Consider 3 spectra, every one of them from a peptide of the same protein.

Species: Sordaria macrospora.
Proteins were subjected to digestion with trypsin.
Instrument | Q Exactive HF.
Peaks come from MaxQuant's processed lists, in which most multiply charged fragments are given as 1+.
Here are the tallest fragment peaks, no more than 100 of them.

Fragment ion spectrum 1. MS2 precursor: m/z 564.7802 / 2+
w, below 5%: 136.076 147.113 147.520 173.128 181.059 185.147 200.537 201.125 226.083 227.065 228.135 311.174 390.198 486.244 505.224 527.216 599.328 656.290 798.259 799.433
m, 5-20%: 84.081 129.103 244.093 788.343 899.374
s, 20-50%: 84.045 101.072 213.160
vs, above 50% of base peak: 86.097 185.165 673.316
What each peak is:
147.113,y1 +K
390.198,y3 +NE
505.224,y4 +D
673.316,y6 +PA
788.343,y7 +D
213.160,b2 +LV
129.103,y1-H2O
656.290,y6-NH3
899.374,y8-NH3
185.165,a2
228.135,VQ internal
244.093,QD internal
84.045,immonium E-H2O
84.081,immonium K-NH3
86.097,immonium L/I
101.072,immonium Q
Match: LVQDPADNEK
Reliability: 99%

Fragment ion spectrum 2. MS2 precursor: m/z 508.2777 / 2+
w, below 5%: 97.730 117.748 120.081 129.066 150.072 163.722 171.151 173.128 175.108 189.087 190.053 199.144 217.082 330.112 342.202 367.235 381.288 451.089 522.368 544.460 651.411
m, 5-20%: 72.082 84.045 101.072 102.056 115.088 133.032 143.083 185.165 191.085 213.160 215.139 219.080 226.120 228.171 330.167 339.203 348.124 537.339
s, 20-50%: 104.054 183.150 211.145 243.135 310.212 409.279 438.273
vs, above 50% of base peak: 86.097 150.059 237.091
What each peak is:
150.059,y1 +M
237.091,y2 +S
129.066,b2 +GA
226.120,b3 +P
339.203,b4 +L
438.273,b5 +V
537.339,b6 +V
219.080,y2-H2O
348.124,y3-H2O
101.072,a2
171.151,VV-CO internal
183.150,PL-CO internal
185.165,LV-CO internal
189.087,ES-CO internal
199.144,VV internal
211.145,PL internal
213.160,LV internal
215.139,IE-CO internal
217.082,ES internal
243.135,IE internal
310.212,PLV internal
330.167,IES internal
342.202,VIE internal
409.279,PLVV internal
522.368,PLVVI internal
651.411,PLVVIE internal
72.082,immonium V
84.045,immonium E-H2O
86.097,immonium L/I
102.056,immonium E
104.054,immonium M
Match: GAPLVVIESM
Reliability: 99%

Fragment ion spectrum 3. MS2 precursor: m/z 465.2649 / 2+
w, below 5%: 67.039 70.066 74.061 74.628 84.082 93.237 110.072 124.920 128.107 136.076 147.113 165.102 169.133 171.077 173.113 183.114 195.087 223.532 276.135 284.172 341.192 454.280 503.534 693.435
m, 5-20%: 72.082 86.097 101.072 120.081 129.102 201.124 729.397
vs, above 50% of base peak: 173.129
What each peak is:
147.113,y1 +K
284.172,y2 +H
341.192,y3 +G
454.280,y4 +L
729.397,y6 +FQ
201.124,b2 +TV
129.102,y1-H2O
183.114,b2-H2O
74.061,a1
173.129,a2
195.087,GH internal
276.135,FQ internal
72.082,immonium V
84.082,immonium K-NH3
86.097,immonium L/I
101.072,immonium Q
110.072,immonium H
120.081,immonium F
Match: TVFQLGHK
Reliability: 98%

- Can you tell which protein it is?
  Uncharacterized protein (SMACR_01282, A0A8S8ZXI4).

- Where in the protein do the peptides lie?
  LVQDPADNEK (629-638), TVFQLGHK (640-647), GAPLVVIESM (693-702).

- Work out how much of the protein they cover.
  In residues: 28 of 743, or 4%.